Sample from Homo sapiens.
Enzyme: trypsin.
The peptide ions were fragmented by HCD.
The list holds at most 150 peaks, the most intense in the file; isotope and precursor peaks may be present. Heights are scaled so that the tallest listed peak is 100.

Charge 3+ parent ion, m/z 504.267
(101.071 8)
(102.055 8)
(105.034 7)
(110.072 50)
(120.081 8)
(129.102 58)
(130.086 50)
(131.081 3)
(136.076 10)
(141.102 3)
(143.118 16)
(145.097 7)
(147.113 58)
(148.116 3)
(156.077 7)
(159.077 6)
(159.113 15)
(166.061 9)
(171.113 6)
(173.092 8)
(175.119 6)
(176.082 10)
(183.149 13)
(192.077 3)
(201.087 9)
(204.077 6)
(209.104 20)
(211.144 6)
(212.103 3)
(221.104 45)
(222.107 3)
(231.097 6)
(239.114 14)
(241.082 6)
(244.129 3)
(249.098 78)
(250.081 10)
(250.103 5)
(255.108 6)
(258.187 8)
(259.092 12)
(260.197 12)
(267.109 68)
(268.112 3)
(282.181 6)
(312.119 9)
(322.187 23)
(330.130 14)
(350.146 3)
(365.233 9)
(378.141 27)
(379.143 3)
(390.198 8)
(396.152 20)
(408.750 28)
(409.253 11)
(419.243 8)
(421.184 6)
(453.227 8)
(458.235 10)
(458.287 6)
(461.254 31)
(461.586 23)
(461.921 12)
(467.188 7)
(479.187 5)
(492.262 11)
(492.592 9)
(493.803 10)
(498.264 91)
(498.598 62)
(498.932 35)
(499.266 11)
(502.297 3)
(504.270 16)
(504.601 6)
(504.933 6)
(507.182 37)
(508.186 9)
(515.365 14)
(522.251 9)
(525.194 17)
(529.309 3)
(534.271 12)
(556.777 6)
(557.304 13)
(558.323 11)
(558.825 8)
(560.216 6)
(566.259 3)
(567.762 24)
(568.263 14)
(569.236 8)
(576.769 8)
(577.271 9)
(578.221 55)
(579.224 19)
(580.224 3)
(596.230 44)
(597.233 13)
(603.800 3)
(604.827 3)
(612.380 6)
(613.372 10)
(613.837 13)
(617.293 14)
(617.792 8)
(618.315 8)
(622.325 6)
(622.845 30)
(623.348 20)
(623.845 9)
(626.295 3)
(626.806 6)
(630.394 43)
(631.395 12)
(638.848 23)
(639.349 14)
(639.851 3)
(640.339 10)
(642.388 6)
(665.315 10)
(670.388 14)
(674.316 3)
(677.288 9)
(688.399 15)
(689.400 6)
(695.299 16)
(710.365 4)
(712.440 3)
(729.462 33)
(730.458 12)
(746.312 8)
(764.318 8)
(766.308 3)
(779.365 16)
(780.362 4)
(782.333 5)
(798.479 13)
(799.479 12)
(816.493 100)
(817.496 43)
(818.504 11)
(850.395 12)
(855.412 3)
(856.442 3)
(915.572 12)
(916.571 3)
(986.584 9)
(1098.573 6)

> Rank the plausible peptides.
1. EHEEAVSVDRVLK - very strong

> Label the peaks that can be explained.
[(147.113, "y1+"), (260.197, "y2+"), (515.365, "y4+"), (258.187, "y4++"), (630.394, "y5+"), (729.462, "y6+"), (365.233, "y6++"), (816.493, "y7+"), (408.750, "y7++"), (458.287, "y8++"), (493.803, "y9++"), (558.323, "y10++"), (622.845, "y11++"), (461.254, "y12+++"), (267.109, "b2+"), (396.152, "b3+"), (525.194, "b4+"), (596.230, "b5+"), (695.299, "b6+"), (782.333, "b7+"), (576.769, "b10++"), (129.102, "y1-H2O+"), (130.086, "y1-NH3+"), (612.380, "y5-H2O+"), (613.372, "y5-NH3+"), (712.440, "y6-NH3+"), (798.479, "y7-H2O+"), (613.837, "y11-H2O++"), (249.098, "b2-H2O+"), (378.141, "b3-H2O+"), (507.182, "b4-H2O+"), (578.221, "b5-H2O+"), (677.288, "b6-H2O+"), (764.318, "b7-H2O+"), (567.762, "b10-H2O++"), (617.293, "b11-H2O++"), (102.055, "a1+"), (239.114, "a2+"), (498.264, "precursor-H2O+++"), (504.270, "precursor+++"), (143.118, "int(AV-CO)"), (171.113, "int(AV)"), (173.092, "int(EA-CO)"), (201.087, "int(EA)"), (231.097, "int(EE-CO)"), (241.082, "int(EE-H2O)"), (259.092, "int(EE)"), (312.119, "int(EEA-H2O)"), (330.130, "int(EEA)"), (458.235, "int(SVDR)"), (467.188, "int(HEEA)"), (110.072, "imm(H)"), (148.116, "y1+ isotope"), (250.103, "b2-H2O+ isotope"), (268.112, "b2+ isotope"), (379.143, "b3-H2O+ isotope"), (409.253, "y7++ isotope"), (461.586, "y12+++ isotope"), (461.921, "y12+++ 2nd isotope"), (498.598, "precursor-H2O+++ isotope"), (498.932, "precursor-H2O+++ 2nd isotope"), (499.266, "precursor-H2O+++ 3rd isotope"), (504.601, "precursor+++ isotope"), (504.933, "precursor+++ 2nd isotope"), (508.186, "b4-H2O+ isotope"), (558.825, "y10++ isotope"), (568.263, "b10-H2O++ isotope"), (577.271, "b10++ isotope"), (579.224, "b5-H2O+ isotope"), (580.224, "b5-H2O+ 2nd isotope"), (597.233, "b5+ isotope"), (617.792, "b11-H2O++ isotope"), (623.348, "y11++ isotope"), (623.845, "y11++ 2nd isotope"), (631.395, "y5+ isotope"), (799.479, "y7-H2O+ isotope"), (817.496, "y7+ isotope"), (818.504, "y7+ 2nd isotope")]